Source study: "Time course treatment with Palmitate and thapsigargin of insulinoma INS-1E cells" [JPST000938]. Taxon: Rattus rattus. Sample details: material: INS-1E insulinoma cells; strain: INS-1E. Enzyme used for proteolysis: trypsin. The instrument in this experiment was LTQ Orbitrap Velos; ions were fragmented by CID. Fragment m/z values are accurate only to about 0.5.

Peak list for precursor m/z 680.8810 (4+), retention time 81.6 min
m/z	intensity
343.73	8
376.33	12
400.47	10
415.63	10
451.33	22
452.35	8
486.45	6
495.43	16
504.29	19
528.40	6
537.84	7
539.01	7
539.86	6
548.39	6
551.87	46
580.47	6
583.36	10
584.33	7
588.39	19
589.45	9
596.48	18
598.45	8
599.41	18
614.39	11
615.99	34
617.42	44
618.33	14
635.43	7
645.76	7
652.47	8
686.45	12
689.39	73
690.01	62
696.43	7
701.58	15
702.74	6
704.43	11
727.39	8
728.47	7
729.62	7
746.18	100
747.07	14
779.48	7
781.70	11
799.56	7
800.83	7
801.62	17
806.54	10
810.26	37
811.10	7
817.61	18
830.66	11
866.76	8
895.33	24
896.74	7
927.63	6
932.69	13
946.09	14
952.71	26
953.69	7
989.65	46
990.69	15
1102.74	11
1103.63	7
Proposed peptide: [+304.2054]-AQISIDGLQLGEDFVELHK[+304.2054], almost certain
Chemical formula: C108[13C]14H198N30[15N]2O37; Precursor mass error: -2.1 ppm; Explained intensity: 70%; Cleavages seen: 17 of 18; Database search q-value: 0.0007; Stretches of unproven order: G11-E12
Peaks accounted for: {"451.33": "y1", "588.39": "y2", "701.58": "y3", "830.66": "y4", "539.01": "y6++", "596.48": "y7++", "689.39": "y9++", "746.18": "y10++", "810.26": "y11++", "866.76": "y12++", "895.33": "y13++", "952.71": "y14++", "376.33": "b1", "504.29": "b2", "617.42": "b3", "704.43": "b4", "817.61": "b5", "932.69": "b6", "989.65": "b7", "1102.74": "b8", "551.87": "b8++", "615.99": "b9++", "896.74": "b14++", "946.09": "b15++", "486.45": "b2-H2O", "599.41": "b3-H2O", "686.45": "b4-H2O", "799.56": "b5-H2O", "452.35": "y1 iso1", "618.33": "b3 iso1", "702.74": "y3 iso1", "990.69": "b7 iso1", "1103.63": "b8 iso1"}